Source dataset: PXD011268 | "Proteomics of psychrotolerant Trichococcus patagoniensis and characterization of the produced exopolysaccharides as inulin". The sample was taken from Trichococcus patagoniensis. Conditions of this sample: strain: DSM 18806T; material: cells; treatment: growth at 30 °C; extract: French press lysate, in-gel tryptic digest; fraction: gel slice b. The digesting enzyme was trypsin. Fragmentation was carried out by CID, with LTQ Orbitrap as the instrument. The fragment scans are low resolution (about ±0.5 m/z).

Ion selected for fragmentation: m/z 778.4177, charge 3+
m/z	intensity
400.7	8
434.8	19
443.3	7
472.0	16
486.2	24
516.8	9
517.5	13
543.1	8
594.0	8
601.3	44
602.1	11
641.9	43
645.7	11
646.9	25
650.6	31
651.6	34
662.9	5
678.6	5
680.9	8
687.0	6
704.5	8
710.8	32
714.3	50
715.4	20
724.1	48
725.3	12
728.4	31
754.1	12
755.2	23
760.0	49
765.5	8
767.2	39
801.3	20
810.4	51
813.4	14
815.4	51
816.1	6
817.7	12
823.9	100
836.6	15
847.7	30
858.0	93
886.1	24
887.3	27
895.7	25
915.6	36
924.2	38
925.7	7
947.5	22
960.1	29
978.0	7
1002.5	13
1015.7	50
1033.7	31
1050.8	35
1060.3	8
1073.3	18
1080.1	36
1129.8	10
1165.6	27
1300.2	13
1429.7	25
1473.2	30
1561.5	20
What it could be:
- LTDAATLEEDKLFATLDPLTR | 0.99
Elemental formula: C103H169N25O36
Theoretical neutral mass: 2332.2162 Da
Matched intensity: 43%
Bonds covered: 7 of 20
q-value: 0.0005
Source protein: GTPase HflX (hflX, A0A2T5IKH8)
Residues: 216-236
Matched peaks: 486.2 (y4), 601.3 (y5), 714.3 (y6), 1033.7 (y9), 517.5 (y9++), 1002.5 (y18++), 1060.3 (y19++), 650.6 (b12++), 810.4 (b15++), 924.2 (b17++), 1080.1 (b20++), 662.9 (y18-H2O+++), 641.9 (b12-H2O++), 1429.7 (b13-H2O), 801.3 (b15-H2O++), 858.0 (b16-H2O++), 915.6 (b17-H2O++), 760.0 (y13++ or b14++), 815.4 (y7 or b8), 715.4 (y6 M+1)